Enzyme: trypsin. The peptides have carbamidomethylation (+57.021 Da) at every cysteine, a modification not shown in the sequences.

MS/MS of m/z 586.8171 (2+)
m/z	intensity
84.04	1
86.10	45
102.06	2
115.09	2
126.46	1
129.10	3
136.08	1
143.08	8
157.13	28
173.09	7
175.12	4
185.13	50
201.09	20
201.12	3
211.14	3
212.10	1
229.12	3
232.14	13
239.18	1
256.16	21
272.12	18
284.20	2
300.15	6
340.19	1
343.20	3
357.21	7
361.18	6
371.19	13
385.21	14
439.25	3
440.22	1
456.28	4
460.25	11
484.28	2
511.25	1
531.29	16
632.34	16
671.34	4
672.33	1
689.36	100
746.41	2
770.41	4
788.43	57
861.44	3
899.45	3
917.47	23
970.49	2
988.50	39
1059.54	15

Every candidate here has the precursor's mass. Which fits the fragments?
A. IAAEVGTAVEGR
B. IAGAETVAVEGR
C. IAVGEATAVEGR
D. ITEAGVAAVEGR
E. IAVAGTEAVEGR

A, IAAEVGTAVEGR. Matched b and y ions by option: 15 for A, 8 for B, 10 for C, 6 for D and 9 for E.

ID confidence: firm
Fragment matches: y1 at 175.12, y2 at 232.14, y3 at 361.18, y4 at 460.25, y5 at 531.29, y6 at 632.34, y7 at 689.36, y8 at 788.43, y9 at 917.47, y10 at 988.50, y11 at 1059.54, b2 at 185.13, b3 at 256.16, b4 at 385.21, b5 at 484.28, y7-H2O at 671.34, y7-NH3 at 672.33, y8-H2O at 770.41, y9-H2O at 899.45, y10-H2O at 970.49, a2 at 157.13, a4 at 357.21, a5 at 456.28, int AA-CO at 115.09, int AA at 143.08, int TA at 173.09, int AE at 201.09, int EV-CO at 201.12, int EV at 229.12, int AAE at 272.12, int AEV at 300.15, int AAEV at 371.19, Imm-E-H2O at 84.04, Imm-L/I at 86.10, Imm-E at 102.06